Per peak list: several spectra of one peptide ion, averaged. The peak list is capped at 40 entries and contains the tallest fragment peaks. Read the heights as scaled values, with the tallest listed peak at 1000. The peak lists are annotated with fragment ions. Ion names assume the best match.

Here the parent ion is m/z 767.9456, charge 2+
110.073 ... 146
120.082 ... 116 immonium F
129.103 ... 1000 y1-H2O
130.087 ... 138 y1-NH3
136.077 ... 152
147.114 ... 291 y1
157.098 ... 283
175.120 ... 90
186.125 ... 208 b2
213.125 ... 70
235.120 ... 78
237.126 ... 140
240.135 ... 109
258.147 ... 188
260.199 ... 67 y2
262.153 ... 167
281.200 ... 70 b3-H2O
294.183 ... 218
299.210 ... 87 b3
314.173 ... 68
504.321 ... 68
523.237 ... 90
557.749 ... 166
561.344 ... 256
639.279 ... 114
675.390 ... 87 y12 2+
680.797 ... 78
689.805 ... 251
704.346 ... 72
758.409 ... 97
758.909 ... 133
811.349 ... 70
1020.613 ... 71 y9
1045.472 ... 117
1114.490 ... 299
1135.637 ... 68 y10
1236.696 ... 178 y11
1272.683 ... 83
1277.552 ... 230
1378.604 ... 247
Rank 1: GKITDAVEKFSVIK (fairly confident, 90%)
Modifications: none
Calculated monoisotopic mass: 1533.8766 Da
Order taken from the database: G1-K2, A6-V12

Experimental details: Taxonomy: Escherichia coli. Spectra were acquired by HCD fragmentation.